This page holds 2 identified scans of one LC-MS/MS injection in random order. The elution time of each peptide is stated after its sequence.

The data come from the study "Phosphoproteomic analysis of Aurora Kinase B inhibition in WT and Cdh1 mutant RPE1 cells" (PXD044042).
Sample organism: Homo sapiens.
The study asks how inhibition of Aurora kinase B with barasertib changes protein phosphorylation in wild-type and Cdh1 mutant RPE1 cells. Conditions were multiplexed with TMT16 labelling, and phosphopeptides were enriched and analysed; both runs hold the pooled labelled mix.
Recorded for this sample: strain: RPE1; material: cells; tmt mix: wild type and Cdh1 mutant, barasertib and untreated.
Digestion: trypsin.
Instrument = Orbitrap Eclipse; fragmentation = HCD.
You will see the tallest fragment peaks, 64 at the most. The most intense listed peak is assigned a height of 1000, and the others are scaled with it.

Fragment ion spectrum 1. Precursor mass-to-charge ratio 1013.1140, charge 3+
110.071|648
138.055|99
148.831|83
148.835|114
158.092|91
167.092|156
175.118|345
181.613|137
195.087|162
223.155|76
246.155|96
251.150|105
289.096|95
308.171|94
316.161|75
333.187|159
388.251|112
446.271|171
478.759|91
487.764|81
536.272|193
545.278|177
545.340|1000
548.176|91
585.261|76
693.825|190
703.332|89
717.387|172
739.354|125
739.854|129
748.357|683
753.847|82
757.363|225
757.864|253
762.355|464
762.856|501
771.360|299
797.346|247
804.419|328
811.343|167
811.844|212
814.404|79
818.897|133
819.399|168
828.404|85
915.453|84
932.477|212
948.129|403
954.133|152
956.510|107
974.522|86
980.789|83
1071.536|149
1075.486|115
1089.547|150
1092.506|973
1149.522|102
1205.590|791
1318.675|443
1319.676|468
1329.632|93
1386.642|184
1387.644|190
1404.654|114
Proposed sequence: (+304.21)-T(+79.97)RS(+79.97)VEDDEEGHLIC(+57.02)QSGDVLSAR [0.99]
Fragment annotation: {"y5": 545.340, "y10": 1092.506, "y11": 1205.590, "immonium H": 110.071, "y12 isotope": 1319.676, "y12": 1318.675, "y1": 175.118, "y8": 804.419, "b11-H3PO4++ isotope": 811.844, "y9": 932.477, "y7": 717.387, "y4": 446.271, "b11-H3PO4++": 811.343, "int(GH)": 195.087, "y3": 333.187, "int(GH-CO)": 167.092, "y10-NH3": 1075.486, "int(HL)": 251.150, "y21-H3PO4++": 1149.522, "y2": 246.155, "int(C(+57.02)Q)": 289.096, "int(GHL)": 308.171, "y1-NH3": 158.092, "y9-NH3": 915.453, "int(HL-CO)": 223.155, "b7-H3PO4++": 585.261, "y3-NH3": 316.161}
Recorded at 49.5 min

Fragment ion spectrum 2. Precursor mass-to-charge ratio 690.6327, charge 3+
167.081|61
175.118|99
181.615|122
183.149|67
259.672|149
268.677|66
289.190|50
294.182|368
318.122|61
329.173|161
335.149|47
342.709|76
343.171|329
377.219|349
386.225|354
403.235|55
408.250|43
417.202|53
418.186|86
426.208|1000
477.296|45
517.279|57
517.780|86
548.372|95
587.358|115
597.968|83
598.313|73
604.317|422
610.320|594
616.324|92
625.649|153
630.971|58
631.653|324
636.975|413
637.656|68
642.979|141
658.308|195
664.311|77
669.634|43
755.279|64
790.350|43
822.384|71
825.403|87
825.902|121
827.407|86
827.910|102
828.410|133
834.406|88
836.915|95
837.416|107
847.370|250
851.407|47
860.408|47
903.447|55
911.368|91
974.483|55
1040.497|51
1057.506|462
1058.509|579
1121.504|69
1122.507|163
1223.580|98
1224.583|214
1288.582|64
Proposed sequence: (+304.21)-GRS(+79.97)PS(+79.97)PIGVGSEM(+15.99)C(+57.02)R [0.99]
Fragment annotation: {"b5-H3PO4++": 426.208, "y10-CH4SO isotope": 1058.509, "y10-CH4SO": 1057.506, "b3-H3PO4++": 294.182, "b3++": 343.171, "y8-CH4SO": 847.370, "b9++": 658.308, "b2++": 259.672, "b3-H3PO4": 587.358, "y1": 175.118, "y8": 911.368, "y3-CH4SO": 418.186, "b4-H3PO4++": 342.709, "y10": 1121.504, "y6": 755.279, "y2-NH3": 318.122, "y2": 335.149, "b5-H3PO4": 851.407, "y7-CH4SO": 790.350}
Recorded at 13.9 min